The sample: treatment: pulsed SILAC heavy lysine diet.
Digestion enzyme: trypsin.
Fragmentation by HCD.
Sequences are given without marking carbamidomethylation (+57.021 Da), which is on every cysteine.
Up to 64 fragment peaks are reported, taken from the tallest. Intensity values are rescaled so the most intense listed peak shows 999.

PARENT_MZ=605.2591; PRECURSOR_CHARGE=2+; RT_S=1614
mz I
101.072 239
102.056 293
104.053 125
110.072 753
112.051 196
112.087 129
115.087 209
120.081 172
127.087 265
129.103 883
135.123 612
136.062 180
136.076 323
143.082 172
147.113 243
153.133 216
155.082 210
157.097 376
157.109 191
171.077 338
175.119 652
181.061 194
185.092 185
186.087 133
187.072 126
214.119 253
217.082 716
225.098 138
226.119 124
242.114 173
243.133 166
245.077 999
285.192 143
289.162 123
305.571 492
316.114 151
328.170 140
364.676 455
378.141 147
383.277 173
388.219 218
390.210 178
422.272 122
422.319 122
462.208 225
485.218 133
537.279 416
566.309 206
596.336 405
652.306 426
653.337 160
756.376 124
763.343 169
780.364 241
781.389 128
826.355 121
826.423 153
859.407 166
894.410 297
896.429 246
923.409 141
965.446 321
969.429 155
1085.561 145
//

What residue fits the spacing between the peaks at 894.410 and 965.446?
The spacing of 71.036 matches alanine (A), whose residue mass is 71.037.

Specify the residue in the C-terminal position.
R = arginine.

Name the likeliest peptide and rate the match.
DEANQDFTNR
Confidence: almost certain

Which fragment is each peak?
101.07 = imm(Q), 102.06 = imm(E), 112.09 = imm(R-NH3), 120.08 = imm(F), 157.11 = y1-H2O, 175.12 = y1, 217.08 = a2, 245.08 = b2, 289.16 = y2, 316.11 = b3, 390.21 = y3, 537.28 = y4, 652.31 = y5, 763.34 = y6-NH3, 780.36 = y6, 894.41 = y7, 965.45 = y8

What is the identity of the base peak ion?
Ion b2 is the peak at m/z 245.077: the first 2 residues (DE), charge 1+.

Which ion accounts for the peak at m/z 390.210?
The signal at m/z 390.210 corresponds to y3, namely the last 3 residues (TNR), charge 1+.

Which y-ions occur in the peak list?
y1, y2, y3, y4, y5, y6, y7 and y8.

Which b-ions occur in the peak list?
b2 and b3.